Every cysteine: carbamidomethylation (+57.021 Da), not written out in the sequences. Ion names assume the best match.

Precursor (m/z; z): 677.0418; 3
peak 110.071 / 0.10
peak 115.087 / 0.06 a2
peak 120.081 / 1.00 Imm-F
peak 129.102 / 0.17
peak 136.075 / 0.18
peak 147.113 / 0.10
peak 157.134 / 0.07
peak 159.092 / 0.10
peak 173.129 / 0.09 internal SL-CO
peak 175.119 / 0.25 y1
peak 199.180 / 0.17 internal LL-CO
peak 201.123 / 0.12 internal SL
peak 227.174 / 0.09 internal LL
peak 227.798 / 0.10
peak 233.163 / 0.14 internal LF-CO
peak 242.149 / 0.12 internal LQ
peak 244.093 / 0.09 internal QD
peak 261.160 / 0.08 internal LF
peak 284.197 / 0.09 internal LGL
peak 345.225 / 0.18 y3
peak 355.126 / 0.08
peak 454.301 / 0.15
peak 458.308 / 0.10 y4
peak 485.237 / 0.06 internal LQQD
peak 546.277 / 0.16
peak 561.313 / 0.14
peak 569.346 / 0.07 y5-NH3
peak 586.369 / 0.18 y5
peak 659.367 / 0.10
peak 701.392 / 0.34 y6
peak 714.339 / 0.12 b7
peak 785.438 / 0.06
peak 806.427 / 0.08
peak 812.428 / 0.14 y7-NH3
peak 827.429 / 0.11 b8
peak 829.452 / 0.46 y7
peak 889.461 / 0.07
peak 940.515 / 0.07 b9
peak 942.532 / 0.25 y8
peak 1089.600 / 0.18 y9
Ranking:
* AASLQQDLLFLQDQLGLR (prob. 0.99)
Modifications: none | Calculated mass: 2028.1004 Da | Explained intensity: 73% | Observed mass: 2028.104 Da | Residues whose order the peaks leave open: A1-D7, G16-L17

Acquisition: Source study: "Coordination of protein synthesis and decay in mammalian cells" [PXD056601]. Material from Mus musculus was analysed. Proteins were cut into peptides with trypsin. The spectra come from Orbitrap Exploris 480, and fragmentation was by HCD.